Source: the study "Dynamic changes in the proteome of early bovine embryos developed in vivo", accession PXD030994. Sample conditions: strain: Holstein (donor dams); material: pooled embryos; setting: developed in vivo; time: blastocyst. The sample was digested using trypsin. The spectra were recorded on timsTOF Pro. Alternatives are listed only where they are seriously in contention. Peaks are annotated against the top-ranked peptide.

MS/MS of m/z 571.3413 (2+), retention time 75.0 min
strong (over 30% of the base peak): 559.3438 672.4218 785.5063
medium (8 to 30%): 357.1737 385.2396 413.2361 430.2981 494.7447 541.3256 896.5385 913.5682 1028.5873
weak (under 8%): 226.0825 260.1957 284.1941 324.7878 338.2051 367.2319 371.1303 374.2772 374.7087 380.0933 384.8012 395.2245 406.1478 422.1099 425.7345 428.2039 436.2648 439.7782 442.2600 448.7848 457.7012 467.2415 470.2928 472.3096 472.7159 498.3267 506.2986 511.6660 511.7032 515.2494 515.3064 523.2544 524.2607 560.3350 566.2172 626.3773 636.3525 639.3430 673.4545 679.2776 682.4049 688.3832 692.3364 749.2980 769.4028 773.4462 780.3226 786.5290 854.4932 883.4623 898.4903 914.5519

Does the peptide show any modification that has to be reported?
None to report.

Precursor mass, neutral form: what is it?
By the relation M = (m/z − 1.00728) × 2, M is 1140.668 Da.

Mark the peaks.
672.42 [y6+] | 785.51 [y7+] | 559.34 [y5+] | 357.17 [b3+] | 1028.59 [y9+] | 913.57 [y8+] | 896.54 [y8-NH3+] | 541.33 [y5-H2O+] | 430.30 [y4+] | 413.24 [internal-ILEG] | 769.40 [b7+] | 260.20 [y2+] | 284.19 [internal-GIL]

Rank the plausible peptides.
{"LDQILEGILK": 0.99}

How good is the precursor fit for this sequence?
Error in ppm: -6.5 (calculated m/z 571.3450).

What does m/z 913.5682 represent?
The peak at m/z 913.5682 belongs to y8+, i.e. the last 8 residues (QILEGILK), charge 1+.